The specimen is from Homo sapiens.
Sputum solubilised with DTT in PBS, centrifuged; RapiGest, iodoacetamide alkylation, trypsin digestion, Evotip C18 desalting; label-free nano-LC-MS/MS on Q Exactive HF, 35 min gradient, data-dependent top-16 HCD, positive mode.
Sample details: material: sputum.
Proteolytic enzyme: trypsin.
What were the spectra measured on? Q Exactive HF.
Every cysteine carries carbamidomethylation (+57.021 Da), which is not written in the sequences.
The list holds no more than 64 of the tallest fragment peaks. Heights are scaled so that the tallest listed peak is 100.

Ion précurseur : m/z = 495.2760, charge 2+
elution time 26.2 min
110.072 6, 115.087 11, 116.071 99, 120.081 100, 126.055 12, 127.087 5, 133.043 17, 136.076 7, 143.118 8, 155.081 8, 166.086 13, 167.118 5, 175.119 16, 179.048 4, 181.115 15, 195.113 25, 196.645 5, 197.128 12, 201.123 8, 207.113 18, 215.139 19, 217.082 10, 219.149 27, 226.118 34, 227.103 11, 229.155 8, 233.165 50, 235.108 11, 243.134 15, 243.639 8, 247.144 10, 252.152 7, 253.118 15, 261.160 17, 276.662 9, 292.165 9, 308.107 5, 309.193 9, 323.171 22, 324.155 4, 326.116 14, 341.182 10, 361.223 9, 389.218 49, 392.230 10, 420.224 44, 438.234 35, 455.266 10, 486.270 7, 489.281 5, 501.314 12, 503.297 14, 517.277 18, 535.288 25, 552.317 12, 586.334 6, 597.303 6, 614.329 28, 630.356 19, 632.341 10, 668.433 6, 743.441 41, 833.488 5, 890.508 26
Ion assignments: 116.071 y1, 341.182 y3, 438.234 y4, 535.288 y5, 632.341 y6, 261.160 b2, 455.266 b4, 552.317 b5, 226.118 y2-H2O, 227.103 y2-NH3, 323.171 y3-H2O, 324.155 y3-NH3, 420.224 y4-H2O, 233.165 a2, 486.270 precursor-H2O^2, 292.165 int(PPP), 389.218 int(PPPP), 517.277 int(PPPPQ), 614.329 int(PPPPPQ), 120.081 Imm-F
Suggested sequence: IFPPPPPQP
ID confidence: 0.99
Other contenders: -
Modifications: none; Precursor error: -0.8 ppm; Explained intensity: 53%; Bonds covered: 6 of 8; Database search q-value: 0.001; Protein match: Submaxillary gland androgen-regulated protein 3B (SMR3B, P02814); Species: Homo sapiens; Precursor neutral mass: 988.537 Da; Residues whose order the peaks leave open: I1-F2, P7-Q8